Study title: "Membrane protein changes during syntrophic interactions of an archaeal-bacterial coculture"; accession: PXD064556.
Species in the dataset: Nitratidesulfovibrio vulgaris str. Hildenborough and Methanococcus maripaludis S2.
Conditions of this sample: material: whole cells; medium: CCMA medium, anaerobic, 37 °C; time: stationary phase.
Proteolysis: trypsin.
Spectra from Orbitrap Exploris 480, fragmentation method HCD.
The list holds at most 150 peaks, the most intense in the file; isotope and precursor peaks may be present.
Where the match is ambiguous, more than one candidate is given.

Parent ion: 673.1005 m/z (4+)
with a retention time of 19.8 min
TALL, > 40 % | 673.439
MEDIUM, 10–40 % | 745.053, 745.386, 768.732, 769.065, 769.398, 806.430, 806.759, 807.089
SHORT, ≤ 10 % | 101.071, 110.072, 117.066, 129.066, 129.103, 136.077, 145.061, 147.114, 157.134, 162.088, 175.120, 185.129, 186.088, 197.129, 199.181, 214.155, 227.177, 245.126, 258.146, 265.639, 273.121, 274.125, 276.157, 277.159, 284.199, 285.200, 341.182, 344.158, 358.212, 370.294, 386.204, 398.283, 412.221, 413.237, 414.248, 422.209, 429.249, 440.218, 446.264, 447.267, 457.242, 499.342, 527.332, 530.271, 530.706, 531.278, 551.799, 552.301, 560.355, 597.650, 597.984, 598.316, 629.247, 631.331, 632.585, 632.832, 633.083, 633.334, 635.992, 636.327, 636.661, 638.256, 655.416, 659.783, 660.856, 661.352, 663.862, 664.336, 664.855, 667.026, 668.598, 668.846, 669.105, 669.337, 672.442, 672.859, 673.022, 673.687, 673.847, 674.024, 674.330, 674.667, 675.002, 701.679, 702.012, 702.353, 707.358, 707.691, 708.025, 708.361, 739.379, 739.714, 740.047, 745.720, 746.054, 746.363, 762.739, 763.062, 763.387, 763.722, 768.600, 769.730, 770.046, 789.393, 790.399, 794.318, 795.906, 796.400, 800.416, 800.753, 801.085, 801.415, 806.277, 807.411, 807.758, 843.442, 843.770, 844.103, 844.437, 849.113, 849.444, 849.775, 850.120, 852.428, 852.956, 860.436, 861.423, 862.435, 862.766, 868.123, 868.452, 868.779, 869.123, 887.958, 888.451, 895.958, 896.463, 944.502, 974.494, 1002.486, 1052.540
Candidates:
#1 SGQLAIVDDQGREREKYTLPNGSR	99%
Modifications: none
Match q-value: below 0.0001
From protein: DNA-directed RNA polymerase subunit beta' (rpoC, Q727C6)
Location: 974-997
Organism: Nitratidesulfovibrio vulgaris
Observed mass: 2688.373 Da
Order taken from the database: V7-D8, Q10-E13, E15-L19, P20-S23
Ions assigned:
769.065	y20^3 M+1
768.732	y20^3
806.759	y21^3 M+1
806.430	y21^3
769.398	y20^3 M+2
745.053	y19^3
745.386	y19^3 M+1
807.089	y21^3 M+2
745.720	y19^3 M+2
707.358	y18^3
707.691	y18^3 M+1
273.121	b3
101.071	imm Q
769.730	y20^3 M+3
597.650	y15^3
708.025	y18^3 M+2
597.984	y15^3 M+1
145.061	b2
635.992	y16^3
636.327	y16^3 M+1
746.054	y19^3 M+3
530.271	y5
849.444	y22^3 M+1
849.113	y22^3
386.204	b4
598.316	y15^3 M+2
457.242	b5
868.452	y23^3 M+1
849.775	y22^3 M+2
186.088	GQ internal
117.066	a2
763.387	b14^2
708.361	y18^3 M+3
265.639	y5^2
868.123	y23^3
636.661	y16^3 M+2
868.779	y23^3 M+2
175.120	y1
245.126	a3
668.846	parent-NH3^4
274.125	b3 M+1
414.248	REK internal
284.199	AIV internal
440.218	b5-NH3
157.134	LA-CO internal
185.129	LA internal
358.212	a4
660.856	y11^2
531.278	y5 M+1
1002.486	y17-NH3^2
668.598	parent-H2O^4
429.249	a5
258.146	EK internal
136.077	imm Y